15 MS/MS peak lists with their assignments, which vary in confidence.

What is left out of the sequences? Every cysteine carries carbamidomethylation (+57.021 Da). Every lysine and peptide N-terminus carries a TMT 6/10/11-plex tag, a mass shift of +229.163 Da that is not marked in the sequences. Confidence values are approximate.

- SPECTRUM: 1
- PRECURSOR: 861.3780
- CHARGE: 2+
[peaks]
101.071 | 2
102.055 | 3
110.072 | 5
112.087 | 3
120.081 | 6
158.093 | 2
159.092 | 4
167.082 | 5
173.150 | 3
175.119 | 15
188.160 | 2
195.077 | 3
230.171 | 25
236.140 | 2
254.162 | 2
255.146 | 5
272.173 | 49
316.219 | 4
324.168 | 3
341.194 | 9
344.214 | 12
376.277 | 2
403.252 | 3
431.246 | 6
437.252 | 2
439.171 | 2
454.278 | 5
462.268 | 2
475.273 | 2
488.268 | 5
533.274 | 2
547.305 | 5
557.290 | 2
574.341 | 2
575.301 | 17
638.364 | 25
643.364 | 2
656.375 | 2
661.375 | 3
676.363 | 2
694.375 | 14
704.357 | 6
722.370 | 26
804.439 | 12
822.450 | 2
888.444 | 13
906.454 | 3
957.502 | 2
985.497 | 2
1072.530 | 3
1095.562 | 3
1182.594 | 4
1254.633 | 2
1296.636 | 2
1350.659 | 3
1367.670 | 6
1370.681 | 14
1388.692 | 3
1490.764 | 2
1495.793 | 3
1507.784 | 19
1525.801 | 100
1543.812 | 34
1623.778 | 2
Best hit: NSGSFPS(ph)PSIS(ph)PR [95%]
Intensity explained: 50%
Labelled peaks:
112.087	immonium R-NH3
120.081	immonium F
158.093	y1-NH3
175.119	y1
230.171	whole tag
254.162	y2-H2O
255.146	y2-NH3
272.173	y2
316.219	a1
341.194	y3-H3PO4
344.214	b1
403.252	a2
431.246	b2
439.171	y3
454.278	y4-H3PO4
488.268	b3
547.305	a4
557.290	b4-H2O
575.301	b4
638.364	y6-H3PO4
694.375	a5
704.357	b5-H2O
722.370	b5
888.444	b7-H3PO4
985.497	b8-H3PO4
1072.530	b9-H3PO4

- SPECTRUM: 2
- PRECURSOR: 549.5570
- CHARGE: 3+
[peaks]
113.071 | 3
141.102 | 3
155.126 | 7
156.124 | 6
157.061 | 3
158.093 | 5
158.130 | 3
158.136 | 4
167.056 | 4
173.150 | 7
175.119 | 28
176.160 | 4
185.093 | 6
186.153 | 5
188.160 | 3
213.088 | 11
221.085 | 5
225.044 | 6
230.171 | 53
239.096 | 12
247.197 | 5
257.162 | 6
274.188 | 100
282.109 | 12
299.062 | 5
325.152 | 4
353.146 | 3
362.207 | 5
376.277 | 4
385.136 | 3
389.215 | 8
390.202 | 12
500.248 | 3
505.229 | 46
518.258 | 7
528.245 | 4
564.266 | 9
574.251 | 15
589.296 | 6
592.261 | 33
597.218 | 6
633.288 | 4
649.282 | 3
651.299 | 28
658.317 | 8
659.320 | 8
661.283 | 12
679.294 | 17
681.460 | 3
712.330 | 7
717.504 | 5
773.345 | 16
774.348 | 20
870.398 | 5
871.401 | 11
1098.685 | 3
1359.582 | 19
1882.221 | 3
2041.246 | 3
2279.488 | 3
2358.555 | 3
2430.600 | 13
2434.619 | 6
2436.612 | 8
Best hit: CDSSPDS(ph)AEDVR [99%]
Intensity explained: 64%
Labelled peaks:
158.093	y1-NH3
175.119	y1
185.093	int(SP)
213.088	int(PD)
230.171	whole tag
257.162	y2-NH3
274.188	y2
362.207	a1
389.215	y3
390.202	b1
500.248	y4-H2O
505.229	b2
518.258	y4
564.266	a3
574.251	b3-H2O
589.296	y5
592.261	b3
651.299	a4
658.317	y6-H3PO4
661.283	b4-H2O
679.294	b4
773.345	y7-H3PO4
870.398	y8-H3PO4

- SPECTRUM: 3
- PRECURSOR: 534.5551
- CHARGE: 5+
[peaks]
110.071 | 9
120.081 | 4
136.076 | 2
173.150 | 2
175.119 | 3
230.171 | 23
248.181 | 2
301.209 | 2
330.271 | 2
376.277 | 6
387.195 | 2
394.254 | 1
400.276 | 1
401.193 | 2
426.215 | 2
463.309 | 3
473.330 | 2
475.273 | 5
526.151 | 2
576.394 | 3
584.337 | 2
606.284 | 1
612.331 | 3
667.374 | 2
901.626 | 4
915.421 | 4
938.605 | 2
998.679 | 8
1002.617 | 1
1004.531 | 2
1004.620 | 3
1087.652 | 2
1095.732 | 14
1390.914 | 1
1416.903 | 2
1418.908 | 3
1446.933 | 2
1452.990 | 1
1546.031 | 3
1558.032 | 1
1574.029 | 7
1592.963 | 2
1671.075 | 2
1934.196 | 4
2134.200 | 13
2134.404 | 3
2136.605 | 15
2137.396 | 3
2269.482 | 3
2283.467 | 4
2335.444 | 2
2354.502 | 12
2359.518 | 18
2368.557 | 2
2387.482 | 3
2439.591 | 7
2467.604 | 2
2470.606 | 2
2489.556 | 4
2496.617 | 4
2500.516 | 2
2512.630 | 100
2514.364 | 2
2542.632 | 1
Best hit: AVVSKATTKPPPAKK [99%]
Intensity explained: 22%
Labelled peaks:
230.171	whole tag
301.209	b1
376.277	y1
400.276	b2
901.626	y4
998.679	y5
1095.732	y6
1452.990	y7
1546.031	a9
1574.029	b9
1671.075	b10
2269.482	y13
2368.557	y14

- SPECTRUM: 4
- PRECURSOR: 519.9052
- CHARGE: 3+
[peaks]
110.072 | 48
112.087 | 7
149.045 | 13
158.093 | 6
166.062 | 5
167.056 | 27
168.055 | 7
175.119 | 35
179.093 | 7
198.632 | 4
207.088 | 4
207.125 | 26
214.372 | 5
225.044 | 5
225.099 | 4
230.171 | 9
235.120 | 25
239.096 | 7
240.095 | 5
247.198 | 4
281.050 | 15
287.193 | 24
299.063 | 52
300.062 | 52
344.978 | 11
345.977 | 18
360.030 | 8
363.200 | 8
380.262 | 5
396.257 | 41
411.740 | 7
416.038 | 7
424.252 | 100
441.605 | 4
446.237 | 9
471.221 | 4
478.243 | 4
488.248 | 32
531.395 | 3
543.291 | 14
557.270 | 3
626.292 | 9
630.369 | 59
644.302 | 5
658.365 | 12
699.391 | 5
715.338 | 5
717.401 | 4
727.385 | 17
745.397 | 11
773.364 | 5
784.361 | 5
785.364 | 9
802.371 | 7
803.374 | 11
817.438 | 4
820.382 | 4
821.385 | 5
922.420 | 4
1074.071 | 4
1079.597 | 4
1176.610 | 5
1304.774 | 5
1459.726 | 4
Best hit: GHPHSASS(ph)PSER [85%]; alternatively GHPHSAS(ph)SPSER [15%]
Intensity explained: 49%
Labelled peaks under the best match:
110.072	immonium H
112.087	immonium R-NH3
158.093	y1-NH3
175.119	y1
230.171	whole tag
287.193	b1
396.257	a2
424.252	b2
471.221	y4-NH3
488.248	y4
557.270	y5-H3PO4
630.369	a4
644.302	y6-H3PO4
658.365	b4
715.338	y7-H3PO4
717.401	a5
727.385	b5-H2O
745.397	b5
802.371	y8-H3PO4

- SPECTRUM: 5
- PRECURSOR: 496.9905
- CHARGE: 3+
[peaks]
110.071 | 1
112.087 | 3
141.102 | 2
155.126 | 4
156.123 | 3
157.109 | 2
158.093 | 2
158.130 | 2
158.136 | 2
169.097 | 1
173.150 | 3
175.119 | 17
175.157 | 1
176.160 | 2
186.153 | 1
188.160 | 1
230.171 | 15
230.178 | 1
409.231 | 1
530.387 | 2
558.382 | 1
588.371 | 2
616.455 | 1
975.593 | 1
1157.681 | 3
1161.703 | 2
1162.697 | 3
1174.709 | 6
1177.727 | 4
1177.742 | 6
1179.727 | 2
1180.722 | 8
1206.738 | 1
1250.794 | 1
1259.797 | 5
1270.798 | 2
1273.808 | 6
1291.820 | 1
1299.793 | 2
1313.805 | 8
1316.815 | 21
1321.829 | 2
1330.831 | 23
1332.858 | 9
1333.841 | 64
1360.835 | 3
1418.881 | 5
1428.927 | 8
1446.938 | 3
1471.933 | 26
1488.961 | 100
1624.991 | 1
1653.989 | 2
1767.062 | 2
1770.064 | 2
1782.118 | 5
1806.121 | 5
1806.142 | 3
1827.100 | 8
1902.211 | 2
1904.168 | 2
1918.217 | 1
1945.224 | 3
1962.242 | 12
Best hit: GKQGGKAR [60%]; alternatively other [40%]
Labelled peaks:
112.087	immonium R-NH3
157.109	y1-H2O
158.093	y1-NH3
175.119	y1
230.171	whole tag
616.455	a2
1488.961	precursor

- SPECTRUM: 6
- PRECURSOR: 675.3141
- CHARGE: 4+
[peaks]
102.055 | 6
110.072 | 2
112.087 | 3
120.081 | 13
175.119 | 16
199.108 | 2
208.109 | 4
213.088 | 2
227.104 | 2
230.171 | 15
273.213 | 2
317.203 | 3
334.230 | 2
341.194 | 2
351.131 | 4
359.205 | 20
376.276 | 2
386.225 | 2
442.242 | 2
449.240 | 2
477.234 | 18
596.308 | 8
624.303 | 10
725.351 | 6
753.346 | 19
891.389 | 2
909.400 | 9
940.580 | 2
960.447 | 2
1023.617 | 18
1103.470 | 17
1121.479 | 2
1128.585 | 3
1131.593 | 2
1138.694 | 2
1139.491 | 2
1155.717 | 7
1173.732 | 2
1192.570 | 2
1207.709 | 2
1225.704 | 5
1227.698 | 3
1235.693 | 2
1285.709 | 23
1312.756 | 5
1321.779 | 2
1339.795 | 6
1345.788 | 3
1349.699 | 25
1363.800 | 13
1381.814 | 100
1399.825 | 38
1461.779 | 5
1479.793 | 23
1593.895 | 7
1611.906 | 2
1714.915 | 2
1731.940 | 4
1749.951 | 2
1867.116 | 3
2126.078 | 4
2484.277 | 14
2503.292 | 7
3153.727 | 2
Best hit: SCFESS(ph)PDPELKSRT(ph)PSR [75%]; alternatively SCFES(ph)SPDPELKSRT(ph)PSR [15%]; alternatively SCFESS(ph)PDPELKS(ph)RTPSR [5%]
Labelled peaks under the best match:
102.055	immonium E
112.087	immonium R-NH3
120.081	immonium F
175.119	y1
199.108	int(PE-CO)
213.088	int(PD)
227.104	int(PE)
230.171	whole tag
317.203	b1
341.194	y3-H2O
359.205	y3
442.242	y4-H3PO4
449.240	a2
477.234	b2
596.308	a3
624.303	b3
725.351	a4
753.346	b4
909.400	b6-H3PO4
940.580	int(PELKSR)
1121.479	b8-H3PO4
1155.717	y8-H3PO4
1235.693	y8-H2O
1381.814	y10-H3PO4
1461.779	y10-H2O
1479.793	y10
1593.895	y12-H3PO4

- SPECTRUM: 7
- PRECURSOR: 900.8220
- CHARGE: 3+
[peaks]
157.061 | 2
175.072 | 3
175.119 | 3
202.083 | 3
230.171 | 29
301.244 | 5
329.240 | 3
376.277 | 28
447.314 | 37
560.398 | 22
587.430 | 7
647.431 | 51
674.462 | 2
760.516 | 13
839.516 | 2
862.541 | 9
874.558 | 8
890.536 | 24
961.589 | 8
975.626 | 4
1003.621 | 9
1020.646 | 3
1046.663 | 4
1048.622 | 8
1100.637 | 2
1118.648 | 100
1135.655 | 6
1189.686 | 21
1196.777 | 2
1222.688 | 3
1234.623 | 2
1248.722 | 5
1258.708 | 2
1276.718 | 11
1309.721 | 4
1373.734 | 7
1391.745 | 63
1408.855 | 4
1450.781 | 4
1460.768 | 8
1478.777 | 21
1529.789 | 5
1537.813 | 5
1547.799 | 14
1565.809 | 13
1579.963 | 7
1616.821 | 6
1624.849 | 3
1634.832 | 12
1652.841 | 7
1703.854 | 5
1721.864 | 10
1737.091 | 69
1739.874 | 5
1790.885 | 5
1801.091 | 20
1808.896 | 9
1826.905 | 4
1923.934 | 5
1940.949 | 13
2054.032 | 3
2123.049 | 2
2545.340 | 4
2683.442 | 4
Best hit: KSSELDASDSSSSSNLSLAK [99%]
Intensity explained: 80%
Labelled peaks:
157.061	int(SS-H2O)
175.072	int(SS)
202.083	int(SN)
230.171	whole tag
376.277	y1
447.314	y2
560.398	y3
587.430	b1
647.431	y4
674.462	b2
760.516	y5
862.541	a4
874.558	y6
890.536	b4
961.589	y7
975.626	a5
1003.621	b5
1048.622	y8
1100.637	b6-H2O
1118.648	b6
1135.655	y9
1189.686	b7
1222.688	y10
1248.722	a8
1258.708	b8-H2O
1276.718	b8
1309.721	y11
1373.734	b9-H2O
1391.745	b9
1450.781	a10
1460.768	b10-H2O
1478.777	b10
1537.813	a11
1547.799	b11-H2O
1565.809	b11
1624.849	a12
1634.832	b12-H2O
1652.841	b12
1721.864	b13-H2O
1739.874	b13
1808.896	b14-H2O
1826.905	b14
1923.934	b15-NH3
1940.949	b15
2054.032	b16
2123.049	b17-H2O

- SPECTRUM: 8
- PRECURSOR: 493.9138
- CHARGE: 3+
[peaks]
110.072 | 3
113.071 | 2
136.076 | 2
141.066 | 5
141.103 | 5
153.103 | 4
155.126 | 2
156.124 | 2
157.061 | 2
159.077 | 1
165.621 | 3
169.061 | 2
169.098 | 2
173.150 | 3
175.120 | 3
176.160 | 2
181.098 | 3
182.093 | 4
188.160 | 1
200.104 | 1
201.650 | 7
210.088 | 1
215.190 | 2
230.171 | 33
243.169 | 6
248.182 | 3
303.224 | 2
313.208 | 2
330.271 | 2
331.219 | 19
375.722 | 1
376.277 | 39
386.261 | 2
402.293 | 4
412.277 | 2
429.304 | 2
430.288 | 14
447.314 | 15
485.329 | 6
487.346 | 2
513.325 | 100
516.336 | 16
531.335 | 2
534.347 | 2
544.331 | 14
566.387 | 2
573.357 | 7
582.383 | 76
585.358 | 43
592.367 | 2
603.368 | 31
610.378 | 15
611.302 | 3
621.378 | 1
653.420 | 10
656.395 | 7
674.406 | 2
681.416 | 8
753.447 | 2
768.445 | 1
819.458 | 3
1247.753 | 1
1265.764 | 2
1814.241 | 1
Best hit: TVT(ph)PASS(ph)AK [80%]; alternatively TVT(ph)PAS(ph)SAK [20%]
Labelled peaks under the best match:
141.066	int(AS-H2O)
141.103	int(PA-CO)
159.077	int(AS)
169.098	int(PA)
230.171	whole tag
303.224	a1
331.219	b1
376.277	y1
402.293	a2
412.277	b2-H2O
429.304	y2-H2O
430.288	b2
447.314	y2
513.325	b3-H3PO4
516.336	y3-H3PO4
603.368	y4-H3PO4
610.378	b4-H3PO4
611.302	b3
674.406	y5-H3PO4
681.416	b5-H3PO4
768.445	b6-H3PO4

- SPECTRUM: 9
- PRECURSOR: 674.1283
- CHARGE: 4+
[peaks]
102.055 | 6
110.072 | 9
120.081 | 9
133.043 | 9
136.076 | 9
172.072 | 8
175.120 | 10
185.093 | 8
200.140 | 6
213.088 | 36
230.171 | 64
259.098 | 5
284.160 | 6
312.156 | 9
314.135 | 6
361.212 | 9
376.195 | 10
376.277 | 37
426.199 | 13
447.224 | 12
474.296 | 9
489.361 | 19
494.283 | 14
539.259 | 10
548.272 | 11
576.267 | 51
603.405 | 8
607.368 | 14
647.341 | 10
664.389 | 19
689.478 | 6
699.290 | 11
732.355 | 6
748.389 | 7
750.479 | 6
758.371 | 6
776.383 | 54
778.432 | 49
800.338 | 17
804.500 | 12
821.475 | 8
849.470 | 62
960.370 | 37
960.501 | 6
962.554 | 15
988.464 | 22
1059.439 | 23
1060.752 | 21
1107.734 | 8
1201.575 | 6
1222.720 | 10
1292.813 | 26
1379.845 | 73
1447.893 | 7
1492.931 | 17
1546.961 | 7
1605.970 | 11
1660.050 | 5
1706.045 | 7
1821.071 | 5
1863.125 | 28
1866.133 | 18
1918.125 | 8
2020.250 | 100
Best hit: GCEVTPDVNISGQKFNIK [99%]
Intensity explained: 43%
Labelled peaks:
102.055	immonium E
120.081	immonium F
133.043	immonium C(cam)
230.171	whole tag
312.156	int(PDV)
314.135	int(TPD)
376.277	y1
426.199	int(PDVN)
447.224	b2
489.361	y2
548.272	a3
576.267	b3
603.405	y3
748.389	a5
750.479	y4
758.371	b5-H2O
776.383	b5
988.464	b7
1107.734	y5
1201.575	b9
1292.813	y7
1379.845	y8
1492.931	y9
1706.045	y11
1821.071	y12
1918.125	y13

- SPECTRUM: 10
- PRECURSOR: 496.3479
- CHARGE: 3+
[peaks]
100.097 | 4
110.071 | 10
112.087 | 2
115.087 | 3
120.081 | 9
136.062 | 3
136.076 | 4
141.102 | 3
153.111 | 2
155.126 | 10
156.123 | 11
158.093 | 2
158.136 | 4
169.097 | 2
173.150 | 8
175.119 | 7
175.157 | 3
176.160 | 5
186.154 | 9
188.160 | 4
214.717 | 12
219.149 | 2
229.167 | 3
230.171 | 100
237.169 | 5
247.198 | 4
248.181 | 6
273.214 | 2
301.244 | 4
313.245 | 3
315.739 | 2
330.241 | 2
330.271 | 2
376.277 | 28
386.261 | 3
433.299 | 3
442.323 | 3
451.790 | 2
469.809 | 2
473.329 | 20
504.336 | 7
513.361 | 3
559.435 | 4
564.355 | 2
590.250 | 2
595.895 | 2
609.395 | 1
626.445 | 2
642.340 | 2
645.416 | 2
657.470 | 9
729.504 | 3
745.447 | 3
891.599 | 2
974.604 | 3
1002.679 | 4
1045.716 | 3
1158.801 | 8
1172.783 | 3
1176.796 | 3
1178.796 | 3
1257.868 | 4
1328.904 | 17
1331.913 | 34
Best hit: VIALKAGK [90%]
Intensity explained: 37%
Labelled peaks:
230.171	whole tag
301.244	a1
376.277	y1
433.299	y2
442.323	b2
504.336	y3
513.361	b3
626.445	b4
1045.716	y6
1158.801	y7

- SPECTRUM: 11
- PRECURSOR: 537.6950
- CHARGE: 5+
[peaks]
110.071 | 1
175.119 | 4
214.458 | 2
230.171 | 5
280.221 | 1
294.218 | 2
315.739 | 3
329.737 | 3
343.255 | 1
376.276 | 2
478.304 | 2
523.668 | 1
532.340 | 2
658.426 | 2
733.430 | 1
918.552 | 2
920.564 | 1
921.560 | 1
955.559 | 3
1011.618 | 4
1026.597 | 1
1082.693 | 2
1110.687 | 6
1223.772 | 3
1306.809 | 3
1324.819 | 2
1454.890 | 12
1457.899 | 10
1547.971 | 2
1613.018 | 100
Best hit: QAHILLDCGEDNVCKPK [60%]; alternatively other [40%]
Labelled peaks:
110.071	immonium H
230.171	whole tag
376.276	y1

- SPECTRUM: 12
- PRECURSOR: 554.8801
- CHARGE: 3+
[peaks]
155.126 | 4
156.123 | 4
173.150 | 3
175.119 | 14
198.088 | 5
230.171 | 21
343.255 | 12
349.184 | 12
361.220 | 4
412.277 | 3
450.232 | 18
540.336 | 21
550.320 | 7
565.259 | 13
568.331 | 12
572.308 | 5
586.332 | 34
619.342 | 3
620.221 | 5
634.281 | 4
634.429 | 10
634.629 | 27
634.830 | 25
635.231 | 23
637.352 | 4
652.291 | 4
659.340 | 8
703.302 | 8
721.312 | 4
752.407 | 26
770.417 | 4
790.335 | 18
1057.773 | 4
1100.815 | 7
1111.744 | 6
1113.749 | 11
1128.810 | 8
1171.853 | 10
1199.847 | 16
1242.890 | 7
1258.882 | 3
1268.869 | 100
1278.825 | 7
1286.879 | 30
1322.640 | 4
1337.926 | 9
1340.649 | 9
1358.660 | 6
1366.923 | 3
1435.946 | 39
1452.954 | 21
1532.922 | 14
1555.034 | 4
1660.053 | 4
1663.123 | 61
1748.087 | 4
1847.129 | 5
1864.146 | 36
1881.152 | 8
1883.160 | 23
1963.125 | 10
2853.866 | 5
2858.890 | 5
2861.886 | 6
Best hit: LCS(ph)SSS(ph)SDTSSR [40%]; alternatively LCS(ph)SS(ph)SSDTSSR [15%]; alternatively LCSSS(ph)S(ph)SDTSSR [10%]; alternatively LCSS(ph)SS(ph)SDTSSR [10%]; alternatively other [25%]
Labelled peaks under the best match:
175.119	y1
230.171	whole tag
343.255	b1
349.184	y3
450.232	y4
565.259	y5
572.308	b3-H3PO4
634.281	y6-H2O
652.291	y6
659.340	b4-H3PO4
721.312	y7-H3PO4

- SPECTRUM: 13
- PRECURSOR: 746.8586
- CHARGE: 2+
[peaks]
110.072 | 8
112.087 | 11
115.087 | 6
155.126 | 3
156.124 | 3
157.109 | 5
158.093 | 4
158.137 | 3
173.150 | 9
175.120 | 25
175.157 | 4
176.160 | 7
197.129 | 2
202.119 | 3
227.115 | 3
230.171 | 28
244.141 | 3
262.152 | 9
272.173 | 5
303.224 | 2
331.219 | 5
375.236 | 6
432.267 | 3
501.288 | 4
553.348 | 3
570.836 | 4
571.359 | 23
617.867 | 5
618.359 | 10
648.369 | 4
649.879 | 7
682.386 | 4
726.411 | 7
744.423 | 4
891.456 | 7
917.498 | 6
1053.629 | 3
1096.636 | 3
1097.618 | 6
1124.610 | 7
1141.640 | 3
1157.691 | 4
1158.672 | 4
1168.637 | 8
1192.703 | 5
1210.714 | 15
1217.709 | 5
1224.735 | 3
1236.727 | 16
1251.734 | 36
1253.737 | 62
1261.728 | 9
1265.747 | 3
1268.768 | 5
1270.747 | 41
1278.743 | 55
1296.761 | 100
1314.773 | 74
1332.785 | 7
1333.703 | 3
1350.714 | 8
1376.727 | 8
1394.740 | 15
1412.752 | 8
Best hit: TTS(ph)RS(ph)PVLSR [75%]; alternatively TTSRS(ph)PVLS(ph)R [5%]; alternatively other [20%]
Labelled peaks under the best match:
112.087	immonium R-NH3
157.109	y1-H2O
158.093	y1-NH3
175.120	y1
230.171	whole tag
244.141	y2-H2O
262.152	y2
303.224	a1
331.219	b1
375.236	y3
432.267	b2
501.288	b3-H3PO4
553.348	y5-H2O
571.359	y5

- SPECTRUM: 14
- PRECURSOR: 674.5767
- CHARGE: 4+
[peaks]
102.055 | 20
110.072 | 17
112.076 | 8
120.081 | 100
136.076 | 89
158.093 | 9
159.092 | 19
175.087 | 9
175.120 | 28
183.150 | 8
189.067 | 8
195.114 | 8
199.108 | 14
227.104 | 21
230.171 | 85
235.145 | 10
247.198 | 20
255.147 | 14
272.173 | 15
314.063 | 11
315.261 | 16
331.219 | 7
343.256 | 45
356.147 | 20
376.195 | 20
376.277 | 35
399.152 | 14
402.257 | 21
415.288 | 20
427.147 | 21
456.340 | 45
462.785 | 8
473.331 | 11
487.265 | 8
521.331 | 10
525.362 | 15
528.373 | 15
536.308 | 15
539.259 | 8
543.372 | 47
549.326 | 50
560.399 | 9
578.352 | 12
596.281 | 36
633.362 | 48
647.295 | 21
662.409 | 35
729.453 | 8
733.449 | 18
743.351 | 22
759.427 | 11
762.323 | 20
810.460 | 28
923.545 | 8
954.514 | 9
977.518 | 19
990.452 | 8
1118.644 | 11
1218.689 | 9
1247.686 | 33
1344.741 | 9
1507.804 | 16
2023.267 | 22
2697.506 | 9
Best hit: TAFLAEDFNPEEINLDCTNPR [99%]
Intensity explained: 36%
Labelled peaks:
102.055	immonium E
120.081	immonium F
158.093	y1-NH3
175.120	y1
230.171	whole tag
255.147	y2-NH3
272.173	y2
331.219	b1
356.147	int(PEE)
402.257	b2
487.265	y4
521.331	a3
549.326	b3
647.295	y5
662.409	b4
733.449	b5
762.323	y6
977.518	b7

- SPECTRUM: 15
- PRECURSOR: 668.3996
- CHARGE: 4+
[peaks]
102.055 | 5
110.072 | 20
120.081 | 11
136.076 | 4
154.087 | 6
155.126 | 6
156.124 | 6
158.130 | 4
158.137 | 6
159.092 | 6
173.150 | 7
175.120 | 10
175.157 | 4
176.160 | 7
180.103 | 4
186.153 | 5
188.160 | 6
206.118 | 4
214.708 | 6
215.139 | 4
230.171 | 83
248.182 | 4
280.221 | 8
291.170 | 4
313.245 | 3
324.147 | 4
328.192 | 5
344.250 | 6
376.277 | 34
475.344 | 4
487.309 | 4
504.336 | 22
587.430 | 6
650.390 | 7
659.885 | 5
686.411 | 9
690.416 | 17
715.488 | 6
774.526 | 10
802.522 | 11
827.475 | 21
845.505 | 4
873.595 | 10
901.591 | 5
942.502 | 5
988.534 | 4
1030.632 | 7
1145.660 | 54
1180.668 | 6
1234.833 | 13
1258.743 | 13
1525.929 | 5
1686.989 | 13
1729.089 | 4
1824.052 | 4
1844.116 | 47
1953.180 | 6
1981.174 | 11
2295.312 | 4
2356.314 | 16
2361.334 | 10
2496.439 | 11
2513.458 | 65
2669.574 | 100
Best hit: KQSVEDILKDHWQK [99%]
Intensity explained: 53%
Labelled peaks:
102.055	immonium E
110.072	immonium H
159.092	immonium W
230.171	whole tag
324.147	int(HW)
376.277	y1
487.309	y2-NH3
504.336	y2
587.430	b1
650.390	y6++
686.411	b8++
690.416	y3
715.488	b2
774.526	a3
802.522	b3
827.475	y4
873.595	a4
901.591	b4
942.502	y5
1030.632	b5
1145.660	b6
1258.743	b7
1525.929	y8
1729.089	b9
1844.116	b10
1953.180	a11
1981.174	b11
2295.312	b13

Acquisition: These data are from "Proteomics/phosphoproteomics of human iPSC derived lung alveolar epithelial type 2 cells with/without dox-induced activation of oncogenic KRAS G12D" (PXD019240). Species: Homo sapiens. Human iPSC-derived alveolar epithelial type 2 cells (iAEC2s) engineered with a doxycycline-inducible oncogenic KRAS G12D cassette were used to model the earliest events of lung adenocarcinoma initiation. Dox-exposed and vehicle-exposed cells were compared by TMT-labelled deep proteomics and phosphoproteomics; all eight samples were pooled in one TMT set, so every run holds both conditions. Proteolysis: trypsin. Analysis was carried out on Q Exactive HF-X. Peaks come from MaxQuant's processed lists, in which most multiply charged fragments are given as 1+.